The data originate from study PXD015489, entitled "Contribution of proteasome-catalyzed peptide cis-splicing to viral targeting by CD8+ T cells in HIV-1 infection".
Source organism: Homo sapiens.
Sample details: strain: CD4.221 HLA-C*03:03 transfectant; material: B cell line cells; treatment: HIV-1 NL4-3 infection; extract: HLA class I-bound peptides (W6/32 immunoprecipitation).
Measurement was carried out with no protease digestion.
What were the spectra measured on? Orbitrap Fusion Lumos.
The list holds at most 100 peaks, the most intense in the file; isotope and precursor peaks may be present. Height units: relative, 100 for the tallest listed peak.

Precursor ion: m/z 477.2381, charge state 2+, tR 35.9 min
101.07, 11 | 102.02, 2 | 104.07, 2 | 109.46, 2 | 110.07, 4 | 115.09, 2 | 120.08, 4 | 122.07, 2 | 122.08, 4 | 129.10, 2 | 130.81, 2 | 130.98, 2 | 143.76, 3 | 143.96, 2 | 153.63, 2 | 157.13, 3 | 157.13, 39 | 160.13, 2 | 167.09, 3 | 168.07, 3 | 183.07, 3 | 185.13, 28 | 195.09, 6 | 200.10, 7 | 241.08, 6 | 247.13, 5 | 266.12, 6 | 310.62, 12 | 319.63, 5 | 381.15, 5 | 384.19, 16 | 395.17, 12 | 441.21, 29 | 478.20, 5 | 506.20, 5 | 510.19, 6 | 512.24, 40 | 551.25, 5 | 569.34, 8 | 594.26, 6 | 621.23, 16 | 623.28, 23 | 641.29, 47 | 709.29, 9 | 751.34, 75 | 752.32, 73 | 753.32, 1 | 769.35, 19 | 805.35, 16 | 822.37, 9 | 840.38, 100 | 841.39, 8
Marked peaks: y(2) 247.13 | y(3) 384.19 | y(4) 441.21 | y(5) 512.24 | y(6) 641.29 | y(7) 769.35 | y(8) 840.38 | b(2) 185.13 | b(8) 822.37 | y(6)-H2O 623.28 | y(7)-H2O 751.34 | y(7)-NH3 752.32 | b(8)-NH3 805.35 | a(2) 157.13 | internal GH-CO 167.09 | internal GH 195.09 | internal AQ 200.10 | internal AGH 266.12 | internal AGHD 381.15 | internal EAGH 395.17 | Q immonium 101.07 | H immonium 110.07 | y(7)-NH3 M+1 753.32 | y(8) M+1 841.39
Sequence: IAQEAGHDL (99%)
Mods: none | Chemical formula: C40H64N12O15 | Monoisotopic mass: 952.4614 Da | Precursor mass error: +0.2 ppm | Explained intensity: 82% | Bond coverage: 8 of 8 | Source protein: GTPase Era, mitochondrial (ERAL1, O75616) | Location: 411-419 | Measured neutral mass: 952.462 Da